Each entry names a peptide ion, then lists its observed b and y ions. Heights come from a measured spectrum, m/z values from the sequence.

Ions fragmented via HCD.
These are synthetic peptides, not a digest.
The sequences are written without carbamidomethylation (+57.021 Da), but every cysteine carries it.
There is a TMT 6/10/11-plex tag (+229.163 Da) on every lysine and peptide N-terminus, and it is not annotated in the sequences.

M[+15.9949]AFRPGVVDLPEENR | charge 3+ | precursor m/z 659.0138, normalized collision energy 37
BEGIN PEAKS
175.119 47 y1
289.162 97 y2
322.654 10 y5^2+
376.210 7 b4^2+
377.206 7 b1
418.204 30 y3
448.243 7 b2
547.247 7 y4
609.829 30 b9^2+
644.300 53 y5
666.371 10 b10^2+
757.384 100 y6
764.399 7 y13^2+
779.418 7 b12^2+
799.918 37 y14^2+
872.411 20 y7
971.479 17 y8
1127.569 3 y10
1224.622 23 y11
END PEAKS

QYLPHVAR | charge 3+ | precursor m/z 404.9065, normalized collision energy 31
BEGIN PEAKS
175.119 17 y1
241.645 20 y4^2+
246.156 10 y2
290.172 25 y5^2+
345.224 37 y3
358.229 68 b1
434.748 2 b5^2+
482.283 40 y4
521.292 100 b2
579.336 68 y5
634.376 38 b3
692.420 1 y6
855.484 3 y7
END PEAKS

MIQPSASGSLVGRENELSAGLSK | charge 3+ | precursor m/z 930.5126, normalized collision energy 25
BEGIN PEAKS
361.211 23 b1
376.276 23 y1
463.308 10 y2
474.295 26 b2
576.392 3 y3
602.353 52 b3
633.413 10 y4
704.450 10 y5
745.412 3 y12^2+
757.422 6 b13^2+
791.482 13 y6
821.943 6 b14^2+
851.488 3 y14^2+
857.475 3 b6
904.567 10 y7
923.515 10 y16^2+
943.486 19 b16^2+
944.507 6 b7
967.031 6 y17^2+
1000.028 6 b17^2+
1002.550 6 y18^2+
1043.544 6 b18^2+
1079.062 10 b19^2+
1094.592 100 y20^2+
1107.573 3 b20^2+
1147.652 6 y9
1158.621 32 y21^2+
1164.115 10 b21^2+
1201.645 3 b10
1207.631 10 b22^2+
1215.163 32 y22^2+
1276.695 3 y10
END PEAKS

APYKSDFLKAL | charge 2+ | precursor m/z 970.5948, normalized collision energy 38
BEGIN PEAKS
301.207 62 b1
398.260 5 b2
560.397 19 y3
560.824 15 b6^2+
561.323 12 b3
634.358 4 b7^2+
673.481 10 y4
690.437 5 y8^2+
690.900 6 b8^2+
771.968 3 y9^2+
820.495 100 y10^2+
869.529 40 b9^2+
905.048 14 b10^2+
918.581 12 b4
935.576 7 y6
1005.613 4 b5
1022.608 15 y7
1120.640 32 b6
1267.709 6 b7
1379.866 4 y8
1380.793 8 b8
1639.982 17 y10
END PEAKS

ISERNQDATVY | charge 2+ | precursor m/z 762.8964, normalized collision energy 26
BEGIN PEAKS
182.081 4 y1
281.150 5 y2
343.254 8 b1
415.240 3 b5^2+
430.286 2 b2
479.269 4 b6^2+
536.783 85 b7^2+
559.329 5 b3
572.301 13 b8^2+
622.825 65 b9^2+
672.359 100 b10^2+
715.430 2 b4
966.464 3 y8
1072.558 3 b7
1143.596 3 b8
1182.539 8 y10
1244.643 5 b9
END PEAKS

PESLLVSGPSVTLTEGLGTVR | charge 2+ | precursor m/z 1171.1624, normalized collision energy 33
BEGIN PEAKS
175.119 19 y1
432.257 6 y4
456.266 36 b2
543.298 29 b3
602.362 36 y6
656.382 59 b4
731.405 4 y7
769.466 100 b5
832.452 8 y8
868.534 97 b6
945.536 6 y9
955.566 39 b7
1012.588 17 b8
1046.584 10 y10
1145.652 3 y11
1196.672 3 b10
1295.741 7 b11
1329.737 18 y13
1386.759 29 y14
1473.791 52 y15
1509.873 4 b13
1572.859 18 y16
1685.943 13 y17
1739.963 4 b15
1886.059 3 y19
END PEAKS

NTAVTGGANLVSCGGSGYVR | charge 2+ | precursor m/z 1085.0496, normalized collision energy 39
BEGIN PEAKS
175.119 41 y1
274.187 5 y2
344.213 56 b1
445.261 61 b2
494.272 8 y4
516.298 100 b3
615.366 56 b4
695.347 11 y7
716.414 25 b5
773.435 7 b6
830.457 17 b7
855.378 7 y8
901.494 13 b8
942.410 30 y9
1015.537 23 b9
1041.478 13 y10
1128.621 13 b10
1154.562 6 y11
1227.689 10 b11
1268.605 7 y12
1339.642 7 y13
1396.664 7 y14
1453.685 15 y15
1554.733 20 y16
1653.801 10 y17
END PEAKS

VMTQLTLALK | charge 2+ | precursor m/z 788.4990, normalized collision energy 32
BEGIN PEAKS
329.239 100 b1
376.276 91 y1
460.279 55 b2
489.360 55 y2
560.397 64 y3
561.327 36 b3
673.481 36 y4
689.385 55 b4
774.529 73 y5
802.469 55 b5
887.613 36 y6
903.517 36 b6
1015.671 27 y7
1016.601 36 b7
1087.638 45 b8
1116.719 36 y8
1200.722 27 b9
1247.760 55 y9
END PEAKS